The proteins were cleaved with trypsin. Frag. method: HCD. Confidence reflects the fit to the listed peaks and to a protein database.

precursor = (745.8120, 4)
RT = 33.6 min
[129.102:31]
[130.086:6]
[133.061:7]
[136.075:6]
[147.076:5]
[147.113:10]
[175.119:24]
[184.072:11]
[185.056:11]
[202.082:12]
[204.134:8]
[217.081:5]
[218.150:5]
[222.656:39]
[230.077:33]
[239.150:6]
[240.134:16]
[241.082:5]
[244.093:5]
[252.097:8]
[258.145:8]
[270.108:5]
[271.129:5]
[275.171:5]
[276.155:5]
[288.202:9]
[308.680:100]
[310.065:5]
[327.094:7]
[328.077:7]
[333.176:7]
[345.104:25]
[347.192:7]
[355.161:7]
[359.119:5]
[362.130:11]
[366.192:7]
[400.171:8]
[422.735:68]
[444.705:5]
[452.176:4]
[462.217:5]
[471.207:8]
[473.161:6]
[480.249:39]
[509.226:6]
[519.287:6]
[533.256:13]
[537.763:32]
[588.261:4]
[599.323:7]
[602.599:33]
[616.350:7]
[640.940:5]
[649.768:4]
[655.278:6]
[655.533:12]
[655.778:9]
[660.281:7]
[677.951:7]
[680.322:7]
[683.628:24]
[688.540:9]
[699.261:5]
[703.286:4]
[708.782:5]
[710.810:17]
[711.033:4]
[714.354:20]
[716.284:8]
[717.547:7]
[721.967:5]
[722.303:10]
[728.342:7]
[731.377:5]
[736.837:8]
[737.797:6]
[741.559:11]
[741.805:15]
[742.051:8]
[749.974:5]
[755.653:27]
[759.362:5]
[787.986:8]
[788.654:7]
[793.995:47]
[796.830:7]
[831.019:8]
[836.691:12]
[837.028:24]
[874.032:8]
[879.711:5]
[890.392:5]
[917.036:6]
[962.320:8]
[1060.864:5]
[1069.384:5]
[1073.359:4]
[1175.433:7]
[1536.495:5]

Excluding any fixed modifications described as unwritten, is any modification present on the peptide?
The answer is yes: carbamidomethylation on C16.

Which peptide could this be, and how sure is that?
NDDQKDTDQDGRGDAC[+57.0215]DDDIDGDRIR - confident, 99%

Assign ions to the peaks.
175.119: y(1) +R; 288.202: y(2) +I; 222.656: y(3)++ +R; 616.350: y(5) +GD; 308.680: y(5)++; 731.377: y(6) +D; 366.192: y(6)++; 422.735: y(7)++ +I; 480.249: y(8)++ +D; 537.763: y(9)++ +D; 710.810: y(12)++ +AC[+57.0215]D; 796.830: y(14)++ +GD; 602.599: y(16)+++ +GR; 640.940: y(17)+++ +D; 683.628: y(18)+++ +Q; 721.967: y(19)+++ +D; 755.653: y(20)+++ +T; 793.995: y(21)+++ +D; 836.691: y(22)+++ +K; 688.540: y(24)++++ +DQ; 230.077: b(2) +ND; 345.104: b(3) +D; 473.161: b(4) +Q; 716.284: b(6) +KD; 599.323: y(5)-NH3; 714.354: y(6)-NH3; 327.094: b(3)-H2O; 328.077: b(3)-NH3; 699.261: b(6)-NH3; 202.082: a(2); 741.559: prec-NH3++++; 217.081: internal-DT; 244.093: internal-DQ; 359.119: internal-DDQ; 722.303: y(19)+++ M+1; 741.805: prec-NH3++++ M+1; 742.051: prec-NH3++++ M+2; 837.028: y(22)+++ M+1